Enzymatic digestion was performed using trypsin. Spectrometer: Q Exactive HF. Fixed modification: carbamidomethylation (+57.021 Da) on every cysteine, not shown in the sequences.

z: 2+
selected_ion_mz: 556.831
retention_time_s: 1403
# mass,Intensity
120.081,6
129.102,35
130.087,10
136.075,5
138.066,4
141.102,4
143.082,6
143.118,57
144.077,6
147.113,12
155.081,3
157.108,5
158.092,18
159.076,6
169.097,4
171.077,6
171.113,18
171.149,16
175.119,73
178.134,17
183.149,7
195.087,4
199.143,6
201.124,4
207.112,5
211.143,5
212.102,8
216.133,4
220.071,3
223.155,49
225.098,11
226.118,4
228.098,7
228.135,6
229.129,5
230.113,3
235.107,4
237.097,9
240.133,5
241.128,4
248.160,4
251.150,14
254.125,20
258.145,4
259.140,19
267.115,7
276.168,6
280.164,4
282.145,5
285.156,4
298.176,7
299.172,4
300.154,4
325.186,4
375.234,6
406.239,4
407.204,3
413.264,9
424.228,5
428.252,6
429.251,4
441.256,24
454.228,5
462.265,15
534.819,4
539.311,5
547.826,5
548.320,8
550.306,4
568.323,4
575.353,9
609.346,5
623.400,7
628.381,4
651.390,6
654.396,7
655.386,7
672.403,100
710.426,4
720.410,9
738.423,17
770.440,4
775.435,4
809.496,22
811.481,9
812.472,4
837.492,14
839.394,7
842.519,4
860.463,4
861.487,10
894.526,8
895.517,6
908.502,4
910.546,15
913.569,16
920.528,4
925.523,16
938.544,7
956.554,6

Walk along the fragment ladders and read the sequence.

Converting the precursor at m/z 556.831 (2+) to neutral mass gives 1111.647 Da.

Starting from water plus a proton (19.018), the y series reads from the C-terminus:
y1 175.119: +156.101 = R
y2 276.168: +101.049 = T
y3 375.234: +99.066 = V
y4 462.265: +87.031 = S
y5 575.353: +113.088 = L/I
y6 672.403: +97.050 = P
Beyond the last y ion, up to the whole peptide (MH+): 440.25 = unidentified residues

Stepping through the b ions from the N-terminus, beginning from a proton (1.007):
b2 171.113: +170.106 = a gap that could be A + V, or G + L/I
b3 285.156: +114.043 = N
b4 441.256: +156.100 = R
b6 651.390: +210.134 = a gap that could be L/I + P
b7 738.423: +87.033 = S
b8 837.492: +99.069 = V
b9 938.544: +101.052 = T
Last b -> MH+ - H2O (whole peptide): 156.10 = R

Combined: [170.106 Da]NRPLSVTR. These steps give only the mass of each gap. L is written for L/I.

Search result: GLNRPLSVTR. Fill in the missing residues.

GL weighs 170.106, for the gap of 170.106.
Peptide mass: 1111.646 Da (calculated).

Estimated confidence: very strong
Matched peaks: 143.118 a2, 157.108 y1-H2O, 158.092 y1-NH3, 171.113 b2, 175.119 y1, 183.149 internal PL-CO, 201.124 internal LS, 211.143 internal PL, 228.135 internal LN, 259.140 y2-NH3, 276.168 y2, 280.164 internal PLS-H2O, 285.156 b3, 298.176 internal PLS, 375.234 y3, 406.239 y7-NH3^2, 413.264 a4, 424.228 b4-NH3, 441.256 b4, 462.265 y4, 547.826 precursor-H2O^2, 548.320 precursor-NH3^2, 575.353 y5, 623.400 a6, 651.390 b6, 654.396 y6-H2O, 655.386 y6-NH3, 672.403 y6, 710.426 a7, 720.410 b7-H2O, 738.423 b7, 809.496 a8, 811.481 y7-NH3, 837.492 b8, 910.546 a9, 920.528 b9-H2O, 925.523 y8-NH3, 938.544 b9